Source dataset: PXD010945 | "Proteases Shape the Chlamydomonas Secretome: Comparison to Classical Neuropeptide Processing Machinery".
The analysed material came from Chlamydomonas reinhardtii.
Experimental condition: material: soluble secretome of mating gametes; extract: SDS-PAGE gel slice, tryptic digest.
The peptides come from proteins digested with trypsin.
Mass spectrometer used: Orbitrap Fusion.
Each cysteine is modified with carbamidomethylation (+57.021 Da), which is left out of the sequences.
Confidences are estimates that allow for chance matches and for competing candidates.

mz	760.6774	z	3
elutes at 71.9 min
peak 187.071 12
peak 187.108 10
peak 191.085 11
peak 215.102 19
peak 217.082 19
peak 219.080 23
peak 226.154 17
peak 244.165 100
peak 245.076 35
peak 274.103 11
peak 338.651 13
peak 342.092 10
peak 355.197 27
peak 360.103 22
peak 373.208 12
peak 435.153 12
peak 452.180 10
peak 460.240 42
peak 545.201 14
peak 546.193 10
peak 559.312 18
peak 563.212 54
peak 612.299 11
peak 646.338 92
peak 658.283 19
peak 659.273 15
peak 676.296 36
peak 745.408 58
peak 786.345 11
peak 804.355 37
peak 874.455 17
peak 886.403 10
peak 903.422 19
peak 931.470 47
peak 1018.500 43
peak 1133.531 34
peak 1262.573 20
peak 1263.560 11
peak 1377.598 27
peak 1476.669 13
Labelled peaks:
244.165  y2 +PK
373.208  y3 +E
187.108  y3^2+
460.240  y4 +S
559.312  y5 +V
646.338  y6 +S
745.408  y7 +V
874.455  y8 +E
931.470  y9 +G
1018.500  y10 +S
1133.531  y11 +D
1262.573  y12 +E
1377.598  y13 +D
1476.669  y14 +V
219.080  b2 +M(ox)A
435.153  b4 +TD
563.212  b5 +Q
676.296  b6 +L
804.355  b7 +Q
903.422  b8 +V
226.154  y2-H2O
355.197  y3-H2O
545.201  b5-H2O
612.299  b6-CH4SO
658.283  b6-H2O
659.273  b6-NH3
786.345  b7-H2O
886.403  b8-NH3
191.085  a2
187.071  internal-GE
215.102  internal-VD
217.082  internal-TD
245.076  internal-DE
274.103  internal-SGE
342.092  internal-DED-H2O
360.103  internal-DED
Peptide call: M(ox)ATDQLQVDEDSGEVSVSEPK
Reliability: very high
Could also be: nothing close
Molecular formula: C92H150N24O41S; Precursor mass error: -0.3 ppm; Bonds covered: 17 of 20